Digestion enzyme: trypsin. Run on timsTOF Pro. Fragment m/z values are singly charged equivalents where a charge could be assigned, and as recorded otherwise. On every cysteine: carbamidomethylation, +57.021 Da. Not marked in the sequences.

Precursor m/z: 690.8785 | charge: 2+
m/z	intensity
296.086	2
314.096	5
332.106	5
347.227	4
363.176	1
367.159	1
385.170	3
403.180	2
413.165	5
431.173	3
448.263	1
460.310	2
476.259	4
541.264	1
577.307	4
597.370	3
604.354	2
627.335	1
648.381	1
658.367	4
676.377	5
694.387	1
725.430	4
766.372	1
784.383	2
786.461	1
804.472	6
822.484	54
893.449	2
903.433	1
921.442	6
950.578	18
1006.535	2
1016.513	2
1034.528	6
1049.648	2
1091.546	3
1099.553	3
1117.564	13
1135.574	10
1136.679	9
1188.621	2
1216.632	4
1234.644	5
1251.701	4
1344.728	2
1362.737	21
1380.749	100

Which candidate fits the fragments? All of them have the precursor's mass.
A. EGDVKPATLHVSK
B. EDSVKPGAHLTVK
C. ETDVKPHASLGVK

The answer is B, EDSVKPGAHLTVK.

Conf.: firm
Annotation:
- b3-H2O, 314.096
- b3, 332.106
- y3, 347.227
- internal PGAH, 363.176
- a4, 403.180
- b4-H2O, 413.165
- b4, 431.173
- y4, 460.310
- internal PGAHL, 476.259
- b5-H2O, 541.264
- internal PGAHLT, 577.307
- y5, 597.370
- y7, 725.430
- b8-H2O, 766.372
- b8, 784.383
- y8-H2O, 804.472
- y8, 822.484
- a9, 893.449
- b9-H2O, 903.433
- b9, 921.442
- y9, 950.578
- a10, 1006.535
- b10-H2O, 1016.513
- b10, 1034.528
- y10, 1049.648
- b11-H2O, 1117.564
- b11, 1135.574
- y11, 1136.679
- b12-H2O, 1216.632
- b12, 1234.644
- y12, 1251.701
- precursor, 1380.749